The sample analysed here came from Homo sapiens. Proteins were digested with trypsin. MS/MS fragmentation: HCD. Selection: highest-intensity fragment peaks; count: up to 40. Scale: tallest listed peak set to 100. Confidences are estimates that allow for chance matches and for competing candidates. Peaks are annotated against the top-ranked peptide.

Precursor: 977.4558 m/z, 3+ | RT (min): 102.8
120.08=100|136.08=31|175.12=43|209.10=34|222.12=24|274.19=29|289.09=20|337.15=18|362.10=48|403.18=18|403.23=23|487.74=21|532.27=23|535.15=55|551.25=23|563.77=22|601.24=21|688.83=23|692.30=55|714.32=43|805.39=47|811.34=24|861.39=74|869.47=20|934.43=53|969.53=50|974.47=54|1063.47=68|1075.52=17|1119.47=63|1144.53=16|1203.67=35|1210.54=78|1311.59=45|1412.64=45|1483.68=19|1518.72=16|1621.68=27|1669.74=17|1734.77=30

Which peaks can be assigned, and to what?
ion	m/z
y1	175.12
y2	274.19
y3	403.23
y4	532.27
y5	692.30
y6	805.39
y7	934.43
y8	1063.47
y9	1210.54
y10	1311.59
y11	1412.64
y12	1483.68
y14	1669.74
b2	209.10
b6	601.24
b7	714.32
b8	861.39
b9	974.47
b9++	487.74
b10	1075.52
b13++	688.83
b15	1518.72
int. TSVD	403.18
imm. F	120.08
imm. Y	136.08

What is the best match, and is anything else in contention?
AHYGGDIFITSVDAATTFEELC(cam)EEVR
Match confidence: almost certain, 99%

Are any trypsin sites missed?
No, none.

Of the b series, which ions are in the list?
b2, b6, b7, b8, b9, b10, b13 and b15.

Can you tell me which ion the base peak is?
m/z 120.08 is labelled imm. F, which refers to the immonium ion of phenylalanine.

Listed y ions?
y1, y2, y3, y4, y5, y6, y7, y8, y9, y10, y11, y12 and y14.